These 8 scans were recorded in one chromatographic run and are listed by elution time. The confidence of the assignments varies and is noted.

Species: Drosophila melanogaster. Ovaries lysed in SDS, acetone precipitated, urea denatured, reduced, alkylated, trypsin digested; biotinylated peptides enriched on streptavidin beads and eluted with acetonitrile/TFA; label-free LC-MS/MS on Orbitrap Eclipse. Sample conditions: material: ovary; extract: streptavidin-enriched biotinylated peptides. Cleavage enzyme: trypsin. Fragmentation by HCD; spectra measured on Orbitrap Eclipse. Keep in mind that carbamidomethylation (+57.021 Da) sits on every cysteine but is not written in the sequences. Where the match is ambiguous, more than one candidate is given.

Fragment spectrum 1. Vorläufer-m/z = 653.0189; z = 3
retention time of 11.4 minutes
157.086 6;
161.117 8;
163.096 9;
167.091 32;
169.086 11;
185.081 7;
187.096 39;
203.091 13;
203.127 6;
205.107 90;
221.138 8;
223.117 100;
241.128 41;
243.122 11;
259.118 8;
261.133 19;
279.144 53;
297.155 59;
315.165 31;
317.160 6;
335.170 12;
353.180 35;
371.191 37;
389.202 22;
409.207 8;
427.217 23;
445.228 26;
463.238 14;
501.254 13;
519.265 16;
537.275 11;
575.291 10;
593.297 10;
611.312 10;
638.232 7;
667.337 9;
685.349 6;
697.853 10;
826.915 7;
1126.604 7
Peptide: unknown

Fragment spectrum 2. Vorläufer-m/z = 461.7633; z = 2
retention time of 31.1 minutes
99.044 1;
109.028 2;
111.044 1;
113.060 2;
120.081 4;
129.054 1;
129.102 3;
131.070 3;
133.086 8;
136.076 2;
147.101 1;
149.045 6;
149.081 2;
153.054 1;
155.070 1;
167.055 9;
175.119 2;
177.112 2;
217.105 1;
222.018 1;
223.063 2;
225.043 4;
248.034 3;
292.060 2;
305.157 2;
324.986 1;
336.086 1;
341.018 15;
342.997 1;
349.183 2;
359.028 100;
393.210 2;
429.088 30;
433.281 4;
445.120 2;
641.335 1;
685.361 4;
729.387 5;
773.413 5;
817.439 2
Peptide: unidentified

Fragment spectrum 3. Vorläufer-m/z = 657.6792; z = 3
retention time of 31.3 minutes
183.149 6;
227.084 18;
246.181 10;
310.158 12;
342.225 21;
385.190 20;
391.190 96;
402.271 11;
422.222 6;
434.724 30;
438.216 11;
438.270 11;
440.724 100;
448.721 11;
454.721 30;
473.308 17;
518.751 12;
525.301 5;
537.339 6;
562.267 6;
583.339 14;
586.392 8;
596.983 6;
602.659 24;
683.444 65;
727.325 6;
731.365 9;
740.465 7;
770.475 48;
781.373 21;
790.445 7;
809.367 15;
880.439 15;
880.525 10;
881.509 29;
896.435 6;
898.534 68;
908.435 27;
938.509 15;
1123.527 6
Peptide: no confident match

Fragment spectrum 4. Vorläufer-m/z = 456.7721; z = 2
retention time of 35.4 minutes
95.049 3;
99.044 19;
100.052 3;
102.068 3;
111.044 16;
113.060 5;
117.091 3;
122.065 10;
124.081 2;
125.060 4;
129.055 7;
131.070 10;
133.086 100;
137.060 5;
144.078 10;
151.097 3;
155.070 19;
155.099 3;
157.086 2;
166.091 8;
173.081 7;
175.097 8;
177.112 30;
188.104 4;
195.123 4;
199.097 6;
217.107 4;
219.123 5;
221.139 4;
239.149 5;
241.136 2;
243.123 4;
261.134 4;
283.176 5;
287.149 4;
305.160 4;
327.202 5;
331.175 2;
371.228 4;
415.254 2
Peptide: no reliable match

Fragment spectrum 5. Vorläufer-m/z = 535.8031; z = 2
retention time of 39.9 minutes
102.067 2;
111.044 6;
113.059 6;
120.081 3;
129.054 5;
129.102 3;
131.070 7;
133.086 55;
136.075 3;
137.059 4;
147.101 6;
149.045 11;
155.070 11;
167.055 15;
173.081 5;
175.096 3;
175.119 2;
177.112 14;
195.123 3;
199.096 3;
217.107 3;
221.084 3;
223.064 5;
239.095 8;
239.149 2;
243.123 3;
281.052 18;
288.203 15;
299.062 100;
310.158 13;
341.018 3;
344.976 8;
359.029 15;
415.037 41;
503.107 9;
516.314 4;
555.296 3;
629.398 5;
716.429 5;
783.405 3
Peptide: no confident match

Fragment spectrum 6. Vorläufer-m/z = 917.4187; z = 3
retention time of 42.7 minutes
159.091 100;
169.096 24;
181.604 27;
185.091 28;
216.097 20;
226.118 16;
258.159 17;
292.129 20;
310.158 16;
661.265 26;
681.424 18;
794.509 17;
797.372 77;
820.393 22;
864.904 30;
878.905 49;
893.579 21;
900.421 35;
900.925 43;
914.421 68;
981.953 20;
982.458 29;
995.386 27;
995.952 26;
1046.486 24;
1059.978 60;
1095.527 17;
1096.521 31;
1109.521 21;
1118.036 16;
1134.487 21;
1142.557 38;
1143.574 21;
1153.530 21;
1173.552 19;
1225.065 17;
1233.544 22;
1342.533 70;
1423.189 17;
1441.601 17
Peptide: no confident match

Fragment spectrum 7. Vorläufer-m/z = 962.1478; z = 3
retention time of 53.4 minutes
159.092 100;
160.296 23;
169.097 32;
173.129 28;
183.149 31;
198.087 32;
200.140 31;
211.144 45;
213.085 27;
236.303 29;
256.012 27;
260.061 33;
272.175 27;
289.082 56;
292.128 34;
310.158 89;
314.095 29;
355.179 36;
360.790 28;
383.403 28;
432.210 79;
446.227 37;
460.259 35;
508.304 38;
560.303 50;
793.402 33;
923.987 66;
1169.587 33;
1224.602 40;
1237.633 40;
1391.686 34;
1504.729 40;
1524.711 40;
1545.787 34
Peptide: no reliable match

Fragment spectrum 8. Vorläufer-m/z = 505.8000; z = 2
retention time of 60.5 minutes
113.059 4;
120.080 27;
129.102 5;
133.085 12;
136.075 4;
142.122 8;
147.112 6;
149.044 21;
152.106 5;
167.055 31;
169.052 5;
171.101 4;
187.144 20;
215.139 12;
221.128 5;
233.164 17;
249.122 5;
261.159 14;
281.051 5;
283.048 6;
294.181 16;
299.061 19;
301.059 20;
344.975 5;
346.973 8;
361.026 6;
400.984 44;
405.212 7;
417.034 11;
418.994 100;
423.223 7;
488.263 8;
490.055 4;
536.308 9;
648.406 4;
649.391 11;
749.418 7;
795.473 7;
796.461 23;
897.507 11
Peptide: unassigned